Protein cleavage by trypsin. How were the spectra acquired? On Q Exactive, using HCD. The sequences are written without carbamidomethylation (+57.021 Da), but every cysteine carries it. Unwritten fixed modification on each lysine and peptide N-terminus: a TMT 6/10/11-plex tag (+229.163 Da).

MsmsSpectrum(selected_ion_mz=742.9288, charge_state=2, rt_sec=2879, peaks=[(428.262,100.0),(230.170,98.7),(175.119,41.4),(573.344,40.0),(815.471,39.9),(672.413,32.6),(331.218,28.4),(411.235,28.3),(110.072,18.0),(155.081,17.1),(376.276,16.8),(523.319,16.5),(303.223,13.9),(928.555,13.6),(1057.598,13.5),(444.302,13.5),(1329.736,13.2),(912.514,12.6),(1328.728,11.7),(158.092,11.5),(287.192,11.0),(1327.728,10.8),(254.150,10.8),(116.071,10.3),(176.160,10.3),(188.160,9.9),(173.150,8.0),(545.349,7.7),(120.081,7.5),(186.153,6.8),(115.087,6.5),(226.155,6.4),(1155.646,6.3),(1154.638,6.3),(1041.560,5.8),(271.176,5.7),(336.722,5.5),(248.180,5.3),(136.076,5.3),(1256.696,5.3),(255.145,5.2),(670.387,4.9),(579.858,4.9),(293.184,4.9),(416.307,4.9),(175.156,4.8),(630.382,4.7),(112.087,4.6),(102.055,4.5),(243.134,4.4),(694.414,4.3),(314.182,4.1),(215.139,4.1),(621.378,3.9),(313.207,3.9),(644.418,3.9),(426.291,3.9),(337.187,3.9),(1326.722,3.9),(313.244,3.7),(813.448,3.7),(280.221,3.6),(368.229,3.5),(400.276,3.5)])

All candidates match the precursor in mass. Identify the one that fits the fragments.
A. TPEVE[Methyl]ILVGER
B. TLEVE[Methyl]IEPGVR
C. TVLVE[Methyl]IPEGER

Candidate B, TLEVE[Methyl]IEPGVR. Per candidate, the matched b and y ions number 7 for A, 13 for B and 3 for C.

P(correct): 90%
Interpreted peaks:
y4 428.262
cleaved tag 230.170
y1 175.119
b3 573.344
b5 815.471
b4 672.413
b1 331.218
y4-NH3 411.235
int. PG 155.081
a1 303.223
b6 928.555
b7 1057.598
b2 444.302
y8 912.514
y1-NH3 158.092
int. PGV 254.150
a3 545.349
y9 1041.560
y6 670.387
a2 416.307
immonium R-NH3 112.087
immonium E 102.055
int. LE 243.134
y3-NH3 314.182
int. LE-CO 215.139
a4 644.418
b2-H2O 426.291
y7 813.448